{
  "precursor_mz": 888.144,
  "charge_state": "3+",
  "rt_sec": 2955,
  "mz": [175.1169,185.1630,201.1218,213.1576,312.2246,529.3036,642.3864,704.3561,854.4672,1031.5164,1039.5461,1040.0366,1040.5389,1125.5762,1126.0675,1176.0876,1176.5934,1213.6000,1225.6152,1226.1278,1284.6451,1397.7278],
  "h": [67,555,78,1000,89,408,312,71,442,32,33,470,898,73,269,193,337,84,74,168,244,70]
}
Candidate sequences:
1) VLVTGNPANTNALIASSNAPDIPKER, 90%
PTMs: none; Formula: C114H192N34O39; Theoretical neutral mass: 2661.4086 Da; Share of listed intensity explained: 91%; Backbone bonds with an ion: 12 of 25; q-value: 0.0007; Precursor neutral mass: 2661.410 Da
Fragment ions:
175.1169: y1
185.1630: a2
201.1218: VT internal
213.1576: b2
312.2246: b3
529.3036: y4
642.3864: y5
854.4672: y7
1031.5164: y20-NH3 2+
1039.5461: y9
1040.0366: y20 2+
1040.5389: y20 2+ iso1
1125.5762: y22 2+
1176.0876: y23 2+
1176.5934: y23 2+ iso1
1213.6000: y11
1225.6152: y24 2+
1284.6451: y12
1397.7278: y13

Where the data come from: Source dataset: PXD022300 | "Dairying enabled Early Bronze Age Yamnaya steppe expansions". The sample: organism: Homo sapiens; material: dental calculus (ancient). The peptides result from digestion with trypsin. Measurements were performed with Q Exactive HF as the instrument.